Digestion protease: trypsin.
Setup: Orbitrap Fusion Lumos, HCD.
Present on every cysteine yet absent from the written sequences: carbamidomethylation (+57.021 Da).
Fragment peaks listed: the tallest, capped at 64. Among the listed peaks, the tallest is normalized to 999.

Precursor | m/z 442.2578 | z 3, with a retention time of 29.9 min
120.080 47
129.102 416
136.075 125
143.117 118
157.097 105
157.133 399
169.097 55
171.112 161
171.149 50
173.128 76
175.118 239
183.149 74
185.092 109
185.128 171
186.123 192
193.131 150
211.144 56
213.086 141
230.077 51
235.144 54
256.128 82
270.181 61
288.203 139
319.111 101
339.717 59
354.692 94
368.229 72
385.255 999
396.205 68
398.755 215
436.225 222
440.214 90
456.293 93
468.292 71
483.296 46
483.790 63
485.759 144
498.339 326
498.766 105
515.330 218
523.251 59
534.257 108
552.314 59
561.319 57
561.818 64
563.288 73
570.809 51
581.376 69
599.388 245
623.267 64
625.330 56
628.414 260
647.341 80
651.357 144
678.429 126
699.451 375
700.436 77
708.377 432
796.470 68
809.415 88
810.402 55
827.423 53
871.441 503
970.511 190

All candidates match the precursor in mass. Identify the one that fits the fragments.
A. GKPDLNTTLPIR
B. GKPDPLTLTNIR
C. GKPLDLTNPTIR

Result: A, GKPDLNTTLPIR.

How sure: 99%
Marked peaks:
385.255: y3+
498.339: y4+
599.388: y5+
175.118: y1+
186.123: b2+
193.131: y3++
288.203: y2+
440.214: int PDLN
809.415: b8-H2O+
700.436: y6+
368.229: y3-NH3+
581.376: y5-H2O+
796.470: y7-H2O+
561.818: y10-H2O++ isotope
561.319: y10-H2O++
625.330: b6+
810.402: b8-NH3+
169.097: b2-NH3+
827.423: b8+
Another precursor seems to contribute: ALAVVYGPHEIR/3 at m/z 442.25, with b2+ 185.128, y5+ 651.357, y6+ 708.377, y7+ 871.441, y8+ 970.511